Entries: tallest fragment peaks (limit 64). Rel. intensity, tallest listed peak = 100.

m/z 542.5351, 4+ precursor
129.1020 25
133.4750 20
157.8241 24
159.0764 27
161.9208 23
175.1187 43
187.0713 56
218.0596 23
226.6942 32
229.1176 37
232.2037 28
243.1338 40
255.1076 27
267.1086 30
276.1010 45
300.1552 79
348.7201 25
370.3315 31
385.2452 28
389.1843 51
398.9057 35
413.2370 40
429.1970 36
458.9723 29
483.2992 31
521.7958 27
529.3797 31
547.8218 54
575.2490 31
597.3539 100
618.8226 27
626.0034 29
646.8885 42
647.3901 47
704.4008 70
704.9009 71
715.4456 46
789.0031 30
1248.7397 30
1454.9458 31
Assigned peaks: 175.1187 y(1); 276.1010 b(2); 300.1552 internal LGE; 389.1843 b(3); 413.2370 internal LGEL; 483.2992 y(8)(2+); 529.3797 y(4); 547.8218 y(9)(2+); 575.2490 b(5); 597.3539 y(10)(2+); 646.8885 y(11)(2+); 647.3901 y(11)(2+)+i; 704.4008 y(12)(2+); 704.9009 y(12)(2+)+i; 715.4456 y(6)
Leading candidate: M[Oxidation]QLGENADVVEHLGELLKR - high
PTMs: oxidation on M1
Precursor mass error: +0.5 ppm
Share of listed intensity explained: 51%
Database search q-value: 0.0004
Protein: Intermembrane transport protein PqiB (pqiB, P43671)
Location: 348-366
Protein's organism: Escherichia coli
Measured neutral mass: 2166.111 Da
Residues whose order the peaks leave open: M1-Q2, G4-E5, N6-A7, H12-L13, G14-E15, L16-K18

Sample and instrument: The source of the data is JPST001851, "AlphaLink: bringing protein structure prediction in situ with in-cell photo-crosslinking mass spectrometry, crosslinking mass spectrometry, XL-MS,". Organism(s): Escherichia coli. The protease here was trypsin. Acquired on Orbitrap Fusion Lumos.